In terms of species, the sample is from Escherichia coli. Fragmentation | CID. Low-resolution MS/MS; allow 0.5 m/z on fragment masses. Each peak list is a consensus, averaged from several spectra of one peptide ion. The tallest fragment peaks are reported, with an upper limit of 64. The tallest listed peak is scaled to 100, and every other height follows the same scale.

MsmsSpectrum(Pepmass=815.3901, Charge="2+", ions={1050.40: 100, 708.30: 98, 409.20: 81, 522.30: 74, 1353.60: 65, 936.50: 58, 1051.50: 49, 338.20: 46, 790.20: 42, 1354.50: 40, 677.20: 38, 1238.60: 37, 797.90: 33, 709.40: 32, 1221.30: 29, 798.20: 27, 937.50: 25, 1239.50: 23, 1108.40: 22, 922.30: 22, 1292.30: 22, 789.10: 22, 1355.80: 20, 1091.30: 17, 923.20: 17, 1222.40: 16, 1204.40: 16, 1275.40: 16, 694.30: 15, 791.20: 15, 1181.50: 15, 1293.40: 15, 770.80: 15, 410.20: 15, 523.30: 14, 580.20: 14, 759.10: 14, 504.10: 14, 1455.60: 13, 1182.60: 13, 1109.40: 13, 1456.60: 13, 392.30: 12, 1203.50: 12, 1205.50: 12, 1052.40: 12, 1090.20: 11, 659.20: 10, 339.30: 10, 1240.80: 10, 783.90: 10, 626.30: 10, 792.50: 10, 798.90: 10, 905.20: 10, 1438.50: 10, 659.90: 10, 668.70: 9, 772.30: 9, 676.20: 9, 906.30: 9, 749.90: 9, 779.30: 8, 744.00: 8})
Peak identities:
m/z 338.20: y2
m/z 409.20: y3
m/z 522.30: y4
m/z 708.30: y5
m/z 936.50: y7
m/z 1050.40: y8
m/z 1181.50: y9
m/z 1238.60: y10
m/z 1353.60: y11
m/z 759.10: y12²⁺
m/z 580.20: b5
m/z 694.30: b6
m/z 922.30: b8
m/z 1108.40: b9
m/z 1455.60: b12
m/z 676.20: b6-H2O
m/z 1203.50: b10-H2O
m/z 1204.40: b10-NH3
m/z 1438.50: b12-NH3
m/z 779.30: a7
m/z 677.20: y11²⁺ or b6-NH3
m/z 410.20: y3 13C
m/z 523.30: y4 13C
m/z 709.40: y5 13C
m/z 937.50: y7 13C
m/z 1051.50: y8 13C
m/z 1109.40: b9 13C
m/z 1182.60: y9 13C
m/z 1205.50: b10-NH3 13C
m/z 1239.50: y10 13C
m/z 1354.50: y11 13C
m/z 1456.60: b12 13C
Candidate sequences:
- LYDGMNLDWLAYR, probability 99%
PTMs: none | Calculated mass: 1628.7657 Da | Backbone bonds with an ion: 11 of 12 | From protein: Tryptophanase (tnaA, P0A853) | Residues the ladder does not order: L7-D8